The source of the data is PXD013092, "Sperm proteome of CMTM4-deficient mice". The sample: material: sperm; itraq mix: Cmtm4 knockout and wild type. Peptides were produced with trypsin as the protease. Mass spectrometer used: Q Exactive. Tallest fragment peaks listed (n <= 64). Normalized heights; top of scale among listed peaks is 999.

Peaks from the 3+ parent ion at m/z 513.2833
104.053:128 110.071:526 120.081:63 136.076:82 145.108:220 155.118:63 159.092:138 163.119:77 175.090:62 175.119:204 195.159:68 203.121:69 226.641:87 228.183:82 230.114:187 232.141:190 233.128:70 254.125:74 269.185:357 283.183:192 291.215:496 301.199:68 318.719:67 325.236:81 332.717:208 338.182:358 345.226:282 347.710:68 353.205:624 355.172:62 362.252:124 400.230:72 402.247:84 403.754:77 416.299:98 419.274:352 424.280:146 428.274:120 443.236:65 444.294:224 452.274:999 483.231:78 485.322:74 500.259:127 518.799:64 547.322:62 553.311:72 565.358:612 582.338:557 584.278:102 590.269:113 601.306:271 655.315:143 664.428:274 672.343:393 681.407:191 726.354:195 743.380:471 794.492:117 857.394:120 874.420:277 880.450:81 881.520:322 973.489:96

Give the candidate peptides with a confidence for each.
[iTRAQ4plex]-AHVIVMAATNRPN - 99%

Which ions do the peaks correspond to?
230.114 (y2); 500.259 (y4); 601.306 (y5); 672.343 (y6); 743.380 (y7); 874.420 (y8); 973.489 (y9); 353.205 (b2); 452.274 (b3); 226.641 (b3 2+); 565.358 (b4); 283.183 (b4 2+); 664.428 (b5); 332.717 (b5 2+); 483.231 (y4-NH3); 584.278 (y5-NH3); 655.315 (y6-NH3); 726.354 (y7-NH3); 857.394 (y8-NH3); 424.280 (a3); 443.236 (internal ATNR); 104.053 (Imm-M); 110.071 (Imm-H); 145.108 (tag ion)

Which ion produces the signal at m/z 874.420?
m/z 874.420 represents y8, namely the last 8 residues (MAATNRPN), charge 1+.

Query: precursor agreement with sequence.
From the calculated m/z, 513.2845, an error of -2.3 ppm follows.